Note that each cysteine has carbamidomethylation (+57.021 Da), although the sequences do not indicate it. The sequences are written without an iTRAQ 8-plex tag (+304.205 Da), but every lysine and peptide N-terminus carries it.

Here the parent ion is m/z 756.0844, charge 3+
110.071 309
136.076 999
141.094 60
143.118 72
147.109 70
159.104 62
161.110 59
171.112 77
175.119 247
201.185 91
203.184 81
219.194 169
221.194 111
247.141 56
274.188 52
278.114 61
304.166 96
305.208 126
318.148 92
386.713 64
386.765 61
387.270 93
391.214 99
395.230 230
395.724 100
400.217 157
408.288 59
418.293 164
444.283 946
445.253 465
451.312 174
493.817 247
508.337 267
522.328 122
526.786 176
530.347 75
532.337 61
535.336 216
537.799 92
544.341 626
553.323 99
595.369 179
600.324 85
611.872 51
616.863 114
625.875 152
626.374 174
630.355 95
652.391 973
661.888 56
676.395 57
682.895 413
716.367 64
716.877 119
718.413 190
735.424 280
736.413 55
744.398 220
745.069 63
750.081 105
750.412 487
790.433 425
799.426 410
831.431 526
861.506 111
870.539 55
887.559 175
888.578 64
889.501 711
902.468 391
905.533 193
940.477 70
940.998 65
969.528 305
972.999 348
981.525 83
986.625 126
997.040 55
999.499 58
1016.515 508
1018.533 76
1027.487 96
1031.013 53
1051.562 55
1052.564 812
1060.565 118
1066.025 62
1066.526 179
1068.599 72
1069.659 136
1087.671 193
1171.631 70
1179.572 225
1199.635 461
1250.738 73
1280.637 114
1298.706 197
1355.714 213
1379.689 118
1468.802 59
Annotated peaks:
175.119,y1
274.188,y2
387.270,y3
630.355,y5
744.398,y6
831.431,y7
902.468,y8
1016.515,y9
1179.572,y10
1379.689,y12
887.559,b5
444.283,b5^2
986.625,b6
493.817,b6^2
1087.671,b7
544.341,b7^2
1250.738,b8
625.875,b8^2
682.895,b9^2
718.413,b10^2
997.040,b15^2
870.539,b5-17
1069.659,b7-18
535.336,b7-18^2
616.863,b8-18^2
750.081,precursor-18^3
750.412,precursor-17^3
278.114,int YN
136.076,Imm-Y
626.374,b8^2 isotope
Peptide matches: {"VRVLDVTYNASNNELVR": "99%"}
Elemental formula: C91[13C]7H164N29[15N]O31 | Monoisotopic mass: 2265.2384 Da

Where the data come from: Sample species: Phaeodactylum tricornutum. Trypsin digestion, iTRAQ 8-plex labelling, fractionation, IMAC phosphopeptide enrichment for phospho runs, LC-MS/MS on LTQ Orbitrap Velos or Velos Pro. Conditions of this sample: material: cells. Protease used: trypsin. Note that the instrument was LTQ Orbitrap Velos.